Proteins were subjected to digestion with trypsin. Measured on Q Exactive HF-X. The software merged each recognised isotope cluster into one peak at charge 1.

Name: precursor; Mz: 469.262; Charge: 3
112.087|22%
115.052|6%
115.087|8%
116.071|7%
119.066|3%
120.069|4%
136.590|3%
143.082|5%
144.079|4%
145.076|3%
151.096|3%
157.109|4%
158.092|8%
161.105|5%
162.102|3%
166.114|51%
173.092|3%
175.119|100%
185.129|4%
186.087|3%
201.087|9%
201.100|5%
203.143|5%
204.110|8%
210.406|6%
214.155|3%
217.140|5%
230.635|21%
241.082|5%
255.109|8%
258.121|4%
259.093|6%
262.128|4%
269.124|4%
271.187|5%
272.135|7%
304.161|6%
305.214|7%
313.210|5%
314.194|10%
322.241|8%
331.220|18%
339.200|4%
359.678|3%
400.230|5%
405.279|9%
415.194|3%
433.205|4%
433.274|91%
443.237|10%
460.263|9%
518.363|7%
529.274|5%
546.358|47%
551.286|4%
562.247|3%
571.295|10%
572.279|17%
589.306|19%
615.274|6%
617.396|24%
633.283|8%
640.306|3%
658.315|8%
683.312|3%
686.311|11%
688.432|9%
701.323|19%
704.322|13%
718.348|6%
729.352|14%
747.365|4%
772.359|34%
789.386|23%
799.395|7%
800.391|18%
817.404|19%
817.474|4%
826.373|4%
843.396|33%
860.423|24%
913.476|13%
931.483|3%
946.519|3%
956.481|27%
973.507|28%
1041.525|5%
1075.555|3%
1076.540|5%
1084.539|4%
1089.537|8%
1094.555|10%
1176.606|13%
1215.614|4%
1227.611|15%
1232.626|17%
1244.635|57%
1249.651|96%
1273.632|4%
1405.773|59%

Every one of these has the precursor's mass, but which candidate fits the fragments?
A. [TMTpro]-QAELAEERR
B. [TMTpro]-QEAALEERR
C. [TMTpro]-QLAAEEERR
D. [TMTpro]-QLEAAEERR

C, that is, [TMTpro]-QLAAEEERR. Matches among the b and y ions: 11 for A, 11 for B, 18 for C and 13 for D.

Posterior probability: 0.99
Interpreted peaks:
y1 175.119
b1 433.274
prec 1405.773
y2(2+) 166.114
b2 546.358
y6-NH3 772.359
y7-NH3 843.396
y8 973.507
y8-NH3 956.481
b3 617.396
y7 860.423
y6 789.386
imm. R-NH3 112.087
y3(2+) 230.635
y4 589.306
y5-NH3 701.323
y2 331.220
y4-NH3 572.279
y2-NH3 314.194
y4-H2O 571.295
y3-NH3 443.237
b4 688.432
a1 405.279
y3 460.263
internal AE 201.087
y1-NH3 158.092
internal AA-CO 115.087
a2 518.363
tag ion 305.214
y5 718.348
internal EE 259.093
internal AA 143.082
y2-H2O 313.210
internal EE-H2O 241.082
b5 817.474
y1-H2O 157.109
internal LA 185.129
b6 946.519
internal EER 415.194
b7 1075.555
y5(2+) 359.678
internal AE-CO 173.092